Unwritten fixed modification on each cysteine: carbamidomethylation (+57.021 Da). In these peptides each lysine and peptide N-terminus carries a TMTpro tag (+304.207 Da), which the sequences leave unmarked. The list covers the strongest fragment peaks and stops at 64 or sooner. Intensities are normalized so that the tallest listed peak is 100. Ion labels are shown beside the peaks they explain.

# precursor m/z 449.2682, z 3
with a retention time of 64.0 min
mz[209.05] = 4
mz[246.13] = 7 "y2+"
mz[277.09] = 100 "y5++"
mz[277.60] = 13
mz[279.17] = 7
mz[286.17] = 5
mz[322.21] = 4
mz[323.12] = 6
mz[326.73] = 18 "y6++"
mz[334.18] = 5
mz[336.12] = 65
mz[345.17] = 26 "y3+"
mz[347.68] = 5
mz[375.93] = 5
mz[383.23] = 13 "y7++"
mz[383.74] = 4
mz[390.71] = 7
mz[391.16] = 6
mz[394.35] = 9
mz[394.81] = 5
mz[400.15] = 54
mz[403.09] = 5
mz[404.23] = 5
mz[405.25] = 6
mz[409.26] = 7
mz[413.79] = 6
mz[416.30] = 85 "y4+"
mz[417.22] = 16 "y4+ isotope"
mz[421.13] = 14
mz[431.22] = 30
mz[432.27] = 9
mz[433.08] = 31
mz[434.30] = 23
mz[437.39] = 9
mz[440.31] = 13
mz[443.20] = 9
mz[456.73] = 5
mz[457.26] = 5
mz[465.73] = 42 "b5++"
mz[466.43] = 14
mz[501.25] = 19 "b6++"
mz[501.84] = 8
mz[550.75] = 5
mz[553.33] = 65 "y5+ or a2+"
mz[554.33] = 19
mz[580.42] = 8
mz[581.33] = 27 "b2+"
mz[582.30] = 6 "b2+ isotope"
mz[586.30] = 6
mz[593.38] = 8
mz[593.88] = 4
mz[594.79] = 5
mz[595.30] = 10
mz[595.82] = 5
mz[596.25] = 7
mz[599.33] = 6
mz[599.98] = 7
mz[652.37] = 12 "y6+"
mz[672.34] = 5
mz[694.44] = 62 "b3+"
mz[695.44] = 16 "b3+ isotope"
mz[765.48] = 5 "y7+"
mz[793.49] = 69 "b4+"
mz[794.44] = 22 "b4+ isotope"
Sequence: EFLVHAVAR, 0.99
PTMs: only the fixed ones
Formula: C56[13C]7H101N15[15N]2O15
Theoretical neutral mass: 1344.7839 Da
Error: -0.8 ppm
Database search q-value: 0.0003
From protein: 1-deoxy-D-xylulose-5-phosphate synthase (dxs, A0A291QKB6)
Residues: 30-38
Neutral mass: 1344.783 Da
Residues the ladder does not order: E1-F2, A8-R9

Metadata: The material is from Streptomyces formicae. Proteolysis was carried out with trypsin. Tandem mass spectra were obtained on Orbitrap Eclipse by means of CID fragmentation. Fragment m/z values are accurate only to about 0.5.